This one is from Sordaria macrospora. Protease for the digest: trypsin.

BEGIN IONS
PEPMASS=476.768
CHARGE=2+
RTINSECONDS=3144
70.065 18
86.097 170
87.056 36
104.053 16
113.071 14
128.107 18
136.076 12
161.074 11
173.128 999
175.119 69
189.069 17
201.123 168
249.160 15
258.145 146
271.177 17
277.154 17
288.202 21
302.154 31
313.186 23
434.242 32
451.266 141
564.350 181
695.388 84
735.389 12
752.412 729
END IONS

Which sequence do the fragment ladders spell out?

Precursor at m/z 476.768 and 2+, hence neutral mass 951.521 Da.

Beginning at water plus a proton (19.018), read the y ions from the C-terminus:
y1 175.119: +156.101 = R
y2 288.202: +113.083 = L/I
y3 451.266: +163.064 = Y
y4 564.350: +113.084 = L/I
y5 695.388: +131.038 = M
y6 752.412: +57.024 = G
From the final y ion to the full peptide (MH+): 200.12 = a gap that may be L/I + S, or T + V (this step gives no order)

b series, N-terminal end first, starting from the mass of a proton (1.007):
b2 201.123: +200.116 = a gap that may be L/I + S, or T + V (this step gives no order)
b3 258.145: +57.022 = G

These singly charged ions give only part of the sequence: {200.116}GMLYLR. Any L could be I.

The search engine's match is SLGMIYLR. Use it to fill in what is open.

SL weighs 200.116, for the gap of 200.116.
Peptide mass: 951.521 Da (calculated).

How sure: near certain, 99%
Annotation: 173.128 a2+ | 752.412 y6+ | 564.350 y4+ | 86.097 imm L/I | 201.123 b2+ | 258.145 b3+ | 451.266 y3+ | 695.388 y5+ | 175.119 y1+ | 434.242 y3-NH3+ | 302.154 internal LGM | 288.202 y2+ | 277.154 internal IY | 271.177 y2-NH3+ | 189.069 internal GM | 104.053 imm M | 249.160 internal IY-CO | 136.076 imm Y | 735.389 y6-NH3+ | 161.074 internal GM-CO